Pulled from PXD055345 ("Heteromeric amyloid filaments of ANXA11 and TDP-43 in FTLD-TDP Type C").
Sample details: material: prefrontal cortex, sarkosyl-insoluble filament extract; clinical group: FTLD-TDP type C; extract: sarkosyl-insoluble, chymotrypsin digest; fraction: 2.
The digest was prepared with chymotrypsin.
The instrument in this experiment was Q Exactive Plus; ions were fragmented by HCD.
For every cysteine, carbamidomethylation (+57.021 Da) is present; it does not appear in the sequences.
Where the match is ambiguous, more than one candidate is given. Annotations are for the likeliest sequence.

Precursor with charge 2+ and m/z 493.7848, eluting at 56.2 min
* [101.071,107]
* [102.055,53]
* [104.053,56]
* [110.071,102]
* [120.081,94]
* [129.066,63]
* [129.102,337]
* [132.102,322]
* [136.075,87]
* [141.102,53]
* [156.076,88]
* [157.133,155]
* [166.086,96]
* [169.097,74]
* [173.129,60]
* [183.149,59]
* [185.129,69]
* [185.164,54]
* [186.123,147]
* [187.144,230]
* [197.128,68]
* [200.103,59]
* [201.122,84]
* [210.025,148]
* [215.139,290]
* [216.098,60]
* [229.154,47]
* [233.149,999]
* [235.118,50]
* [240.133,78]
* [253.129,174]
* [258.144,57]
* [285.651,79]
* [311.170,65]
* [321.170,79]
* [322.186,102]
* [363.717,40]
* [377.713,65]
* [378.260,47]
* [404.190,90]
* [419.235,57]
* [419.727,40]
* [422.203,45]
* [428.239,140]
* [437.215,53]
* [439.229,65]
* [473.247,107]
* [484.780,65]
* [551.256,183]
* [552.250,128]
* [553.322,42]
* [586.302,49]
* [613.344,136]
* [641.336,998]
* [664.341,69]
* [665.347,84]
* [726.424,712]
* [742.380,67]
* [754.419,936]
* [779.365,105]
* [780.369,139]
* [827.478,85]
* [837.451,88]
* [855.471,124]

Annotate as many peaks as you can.
132.10 [y(1)], 233.15 [y(2)], 473.25 [b(4)], 285.65 [b(5) 2+], 641.34 [b(6)], 321.17 [b(6) 2+], 754.42 [b(7)], 377.71 [b(7) 2+], 855.47 [b(8)], 428.24 [b(8) 2+], 215.14 [y(2)-H2O], 837.45 [b(8)-H2O], 419.24 [b(8)-H2O 2+], 419.73 [b(8)-NH3 2+], 101.07 [a(1)], 613.34 [a(6)], 726.42 [a(7)], 827.48 [a(8)], 484.78 [prec-H2O 2+], 141.10 [internal PA-CO], 157.13 [internal AI-CO], 169.10 [internal PA], 185.13 [internal AI]

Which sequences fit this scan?
- QRSTPAITL (90%)

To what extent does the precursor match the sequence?
-0.6 ppm, based on a calculated m/z of 493.7851.